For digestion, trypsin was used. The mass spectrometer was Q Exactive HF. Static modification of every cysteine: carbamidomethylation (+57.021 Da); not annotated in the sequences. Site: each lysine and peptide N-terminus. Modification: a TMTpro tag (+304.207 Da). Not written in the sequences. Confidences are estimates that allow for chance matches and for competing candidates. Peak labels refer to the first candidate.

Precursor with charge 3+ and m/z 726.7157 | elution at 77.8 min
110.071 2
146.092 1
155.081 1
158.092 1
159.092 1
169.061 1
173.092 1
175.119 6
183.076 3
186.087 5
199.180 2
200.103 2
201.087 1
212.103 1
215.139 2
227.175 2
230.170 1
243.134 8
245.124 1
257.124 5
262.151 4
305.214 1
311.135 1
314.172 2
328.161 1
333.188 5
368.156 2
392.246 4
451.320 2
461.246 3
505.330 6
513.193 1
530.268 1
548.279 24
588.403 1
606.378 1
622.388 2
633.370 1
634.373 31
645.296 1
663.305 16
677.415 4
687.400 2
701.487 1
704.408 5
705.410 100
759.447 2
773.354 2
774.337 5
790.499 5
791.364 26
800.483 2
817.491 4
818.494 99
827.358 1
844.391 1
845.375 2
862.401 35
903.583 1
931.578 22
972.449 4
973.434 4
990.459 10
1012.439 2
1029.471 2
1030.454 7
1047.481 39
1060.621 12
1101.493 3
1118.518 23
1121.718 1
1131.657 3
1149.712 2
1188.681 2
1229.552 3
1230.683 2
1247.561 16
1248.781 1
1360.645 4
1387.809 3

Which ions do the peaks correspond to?
175.119 [y1 +R], 262.151 [y2 +S], 333.188 [y3 +A], 461.246 [y4 +Q], 548.279 [y5 +S], 663.305 [y6 +D], 791.364 [y7 +Q], 862.401 [y8 +A], 990.459 [y9 +Q], 1047.481 [y10 +G], 1118.518 [y11 +A], 1247.561 [y12 +E], 1360.645 [y13 +L], 392.246 [b1 +S], 505.330 [b2 +I], 634.373 [b3 +E], 705.410 [b4 +A], 818.494 [b5 +L], 931.578 [b6 +L], 1060.621 [b7 +E], 1131.657 [b8 +A], 1188.681 [b9 +G], 158.092 [y1-NH3], 245.124 [y2-NH3], 530.268 [y5-H2O], 645.296 [y6-H2O], 773.354 [y7-H2O], 774.337 [y7-NH3], 844.391 [y8-H2O], 845.375 [y8-NH3], 972.449 [y9-H2O], 973.434 [y9-NH3], 1029.471 [y10-H2O], 1030.454 [y10-NH3], 1101.493 [y11-NH3], 1229.552 [y12-H2O], 687.400 [b4-H2O], 800.483 [b5-H2O], 606.378 [a3], 677.415 [a4], 790.499 [a5], 903.583 [a6], 173.092 [int. EA-CO], 183.076 [int. EA-H2O], 186.087 [int. GQ], 199.180 [int. LL-CO], 200.103 [int. QA], 201.087 [int. EA], 215.139 [int. IE-CO], 227.175 [int. LL], 243.134 [int. IE], 257.124 [int. AGQ], 314.172 [int. IEA], 328.161 [int. QAQ], 305.214 [whole tag]

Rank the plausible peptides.
SIEALLEAGQAQDSQASR 0.99

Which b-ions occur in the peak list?
b1, b2, b3, b4, b5, b6, b7, b8 and b9.

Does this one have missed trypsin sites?
The peptide contains none.